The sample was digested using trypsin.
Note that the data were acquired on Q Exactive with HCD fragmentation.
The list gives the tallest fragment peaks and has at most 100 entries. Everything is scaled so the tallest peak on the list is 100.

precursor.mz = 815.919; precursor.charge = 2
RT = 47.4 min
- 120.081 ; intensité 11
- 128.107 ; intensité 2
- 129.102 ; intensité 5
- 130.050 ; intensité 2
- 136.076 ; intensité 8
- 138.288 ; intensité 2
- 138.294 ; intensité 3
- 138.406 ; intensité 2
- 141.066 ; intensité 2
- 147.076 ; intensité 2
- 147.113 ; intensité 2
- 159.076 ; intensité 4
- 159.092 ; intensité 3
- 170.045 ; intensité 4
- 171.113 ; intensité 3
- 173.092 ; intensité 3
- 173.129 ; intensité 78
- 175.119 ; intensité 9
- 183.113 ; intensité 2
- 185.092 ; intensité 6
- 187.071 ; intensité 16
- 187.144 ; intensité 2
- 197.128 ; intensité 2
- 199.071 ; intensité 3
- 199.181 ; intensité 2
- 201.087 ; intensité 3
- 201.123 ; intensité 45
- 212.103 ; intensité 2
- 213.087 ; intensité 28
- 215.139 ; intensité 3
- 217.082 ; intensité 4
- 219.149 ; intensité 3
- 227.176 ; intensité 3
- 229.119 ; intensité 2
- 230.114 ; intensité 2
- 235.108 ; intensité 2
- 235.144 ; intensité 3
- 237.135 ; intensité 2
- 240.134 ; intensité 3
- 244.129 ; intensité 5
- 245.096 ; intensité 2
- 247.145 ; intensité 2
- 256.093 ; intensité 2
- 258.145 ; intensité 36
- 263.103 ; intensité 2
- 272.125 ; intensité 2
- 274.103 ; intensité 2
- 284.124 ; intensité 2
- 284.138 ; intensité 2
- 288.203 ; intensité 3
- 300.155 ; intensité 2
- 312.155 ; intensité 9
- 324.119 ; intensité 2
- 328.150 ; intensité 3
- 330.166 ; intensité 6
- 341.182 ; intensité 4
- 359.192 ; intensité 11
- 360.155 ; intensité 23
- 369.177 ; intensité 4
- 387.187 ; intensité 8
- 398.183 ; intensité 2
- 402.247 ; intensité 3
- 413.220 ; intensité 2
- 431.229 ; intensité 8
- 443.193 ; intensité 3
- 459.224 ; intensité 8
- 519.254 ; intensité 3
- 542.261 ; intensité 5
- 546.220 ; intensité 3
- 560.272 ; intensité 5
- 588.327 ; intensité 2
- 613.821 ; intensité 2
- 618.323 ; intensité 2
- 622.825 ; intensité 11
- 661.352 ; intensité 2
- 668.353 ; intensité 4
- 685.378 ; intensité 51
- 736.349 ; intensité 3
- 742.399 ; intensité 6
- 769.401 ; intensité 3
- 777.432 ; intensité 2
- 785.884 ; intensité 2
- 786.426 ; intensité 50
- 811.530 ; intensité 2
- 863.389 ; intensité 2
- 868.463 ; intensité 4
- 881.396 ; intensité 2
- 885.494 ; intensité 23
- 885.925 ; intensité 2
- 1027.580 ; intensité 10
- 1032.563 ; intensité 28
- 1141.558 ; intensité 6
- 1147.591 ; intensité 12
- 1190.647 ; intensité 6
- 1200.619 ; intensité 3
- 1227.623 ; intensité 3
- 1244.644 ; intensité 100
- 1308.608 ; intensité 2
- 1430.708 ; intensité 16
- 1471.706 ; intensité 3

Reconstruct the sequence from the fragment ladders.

The precursor ion (m/z 815.919, charge 2+) has a neutral mass of 1629.823 Da.

y series from the C-terminal end, starting value H2O + H+ (19.018):
y1 175.119: +156.101 = R
y2 288.203: +113.084 = L/I
y3 402.247: +114.044 = N
y4 588.327: +186.080 = W
y5 685.378: +97.051 = P
y6 786.426: +101.048 = T
y7 885.494: +99.068 = V
y8 1032.563: +147.069 = F
y9 1147.591: +115.028 = D
y10 1244.644: +97.053 = P
y ion 1430.708: +186.064 = a gap, perhaps W, or A + D, or E + G
MH+ - last y ion: 200.12 = a gap, perhaps L/I + S, or T + V

For the b series, read from the N-terminus and start from a proton (1.007):
b2 201.123: +200.116 = a gap, perhaps L/I + S, or T + V
b3 258.145: +57.022 = G
b4 387.187: +129.042 = E

These steps get as far as [gap 200.116]GEPDFVTPWNLR, leaving the gaps open. Each L may be isoleucine.

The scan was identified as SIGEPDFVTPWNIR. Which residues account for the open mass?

Gap 200.116 -> SI (200.116)
Peptide mass: 1629.815 Da (calculated).

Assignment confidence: 99%
Peak labels:
* 1244.64 = y10
* 173.13 = a2
* 685.38 = y5
* 786.43 = y6
* 201.12 = b2
* 258.15 = b3
* 1032.56 = y8
* 213.09 = internal PD
* 360.16 = internal PDF
* 885.49 = y7
* 187.07 = internal GE
* 1430.71 = y12
* 1147.59 = y9
* 359.19 = a4
* 120.08 = imm F
* 622.83 = y10^2
* 175.12 = y1
* 387.19 = b4
* 459.22 = internal PDFV
* 185.09 = internal PD-CO
* 560.27 = internal PDFVT
* 159.08 = internal GE-CO
* 668.35 = y5-NH3
* 868.46 = y7-NH3
* 369.18 = b4-H2O
* 171.11 = internal IG
* 402.25 = y3
* 288.20 = y2
* 219.15 = internal FV-CO
* 240.13 = b3-H2O
* 769.40 = y6-NH3
* 1227.62 = y10-NH3
* 159.09 = imm W
* 398.18 = internal PWN
* 613.82 = y10-H2O^2
* 284.14 = internal PW
* 300.16 = internal IGE
* 588.33 = y4
* 235.11 = internal DF-CO
* 263.10 = internal DF
* 247.15 = internal FV
* 284.12 = internal GEP
* 183.11 = b2-H2O